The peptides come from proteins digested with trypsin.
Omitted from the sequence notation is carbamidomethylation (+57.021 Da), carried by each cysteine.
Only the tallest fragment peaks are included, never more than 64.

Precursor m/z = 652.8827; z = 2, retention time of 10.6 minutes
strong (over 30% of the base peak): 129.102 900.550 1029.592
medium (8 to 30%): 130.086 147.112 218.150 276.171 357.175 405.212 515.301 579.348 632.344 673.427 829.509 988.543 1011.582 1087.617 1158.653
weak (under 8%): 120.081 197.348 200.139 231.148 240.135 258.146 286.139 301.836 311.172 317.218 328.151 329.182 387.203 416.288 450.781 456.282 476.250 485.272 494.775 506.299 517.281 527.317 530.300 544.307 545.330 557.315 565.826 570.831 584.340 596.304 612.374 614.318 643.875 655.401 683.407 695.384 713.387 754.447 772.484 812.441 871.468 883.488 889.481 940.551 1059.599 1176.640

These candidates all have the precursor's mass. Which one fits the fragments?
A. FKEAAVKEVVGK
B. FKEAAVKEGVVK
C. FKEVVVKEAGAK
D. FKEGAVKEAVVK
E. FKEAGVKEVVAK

E, i.e. FKEAGVKEVVAK. Matches among the b and y ions: 11 for A, 13 for B, 12 for C, 17 for D and 23 for E.

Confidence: confident
Labelled peaks: 120.081 = imm F | 129.102 = y1-H2O | 130.086 = y1-NH3 | 147.112 = y1 | 200.139 = y2-H2O | 218.150 = y2 | 240.135 = internal KE-H2O | 258.146 = internal KE | 276.171 = b2 | 311.172 = internal KEA-H2O | 317.218 = y3 | 329.182 = internal KEA | 357.175 = internal EAGV | 387.203 = b3-H2O | 405.212 = b3 | 416.288 = y4 | 450.781 = y9(2+) | 456.282 = internal VKEV | 476.250 = b4 | 494.775 = b9(2+) | 506.299 = y10-H2O(2+) | 515.301 = y10(2+) | 527.317 = y5-H2O | 544.307 = b10(2+) | 545.330 = y5 | 570.831 = b11-H2O(2+) | 579.348 = y11(2+) | 632.344 = b6 | 643.875 = precursor-H2O(2+) | 673.427 = y6 | 772.484 = y7 | 829.509 = y8 | 871.468 = b8-H2O | 889.481 = b8 | 900.550 = y9 | 988.543 = b9 | 1011.582 = y10-H2O | 1029.592 = y10 | 1087.617 = b10 | 1158.653 = b11